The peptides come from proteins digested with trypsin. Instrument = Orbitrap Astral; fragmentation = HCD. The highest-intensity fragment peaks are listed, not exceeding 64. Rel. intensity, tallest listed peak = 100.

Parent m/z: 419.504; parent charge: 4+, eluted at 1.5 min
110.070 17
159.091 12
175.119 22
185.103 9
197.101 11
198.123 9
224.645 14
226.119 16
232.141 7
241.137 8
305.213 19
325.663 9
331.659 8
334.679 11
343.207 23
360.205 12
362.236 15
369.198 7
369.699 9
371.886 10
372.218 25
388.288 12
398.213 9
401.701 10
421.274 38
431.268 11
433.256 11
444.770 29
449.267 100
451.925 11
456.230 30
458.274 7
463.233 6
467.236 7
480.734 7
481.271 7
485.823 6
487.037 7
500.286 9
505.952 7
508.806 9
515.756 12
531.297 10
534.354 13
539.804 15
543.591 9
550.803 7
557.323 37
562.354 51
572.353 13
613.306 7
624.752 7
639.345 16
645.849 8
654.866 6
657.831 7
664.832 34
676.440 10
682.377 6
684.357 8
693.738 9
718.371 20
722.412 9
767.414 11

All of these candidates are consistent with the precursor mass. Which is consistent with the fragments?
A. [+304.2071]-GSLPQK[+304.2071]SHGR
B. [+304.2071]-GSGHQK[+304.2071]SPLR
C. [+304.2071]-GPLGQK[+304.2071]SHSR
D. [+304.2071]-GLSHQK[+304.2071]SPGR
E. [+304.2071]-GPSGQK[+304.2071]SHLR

A. Ion matches (b and y): 11 for A, 3 for B, 2 for C, 6 for D and 2 for E.

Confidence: very strong
Fragment ions: 449.27 -> b2; 562.35 -> b3; 421.27 -> a2; 557.32 -> y7^2; 456.23 -> y4; 444.77 -> y5^2; 175.12 -> y1; 305.21 -> cleaved tag; 110.07 -> imm H; 226.12 -> int PQ; 362.24 -> b1; 534.35 -> a3; 371.89 -> y7^3; 198.12 -> int PQ-28; 185.10 -> y3^2; 500.29 -> y6-17^2; 369.20 -> y3; 232.14 -> y2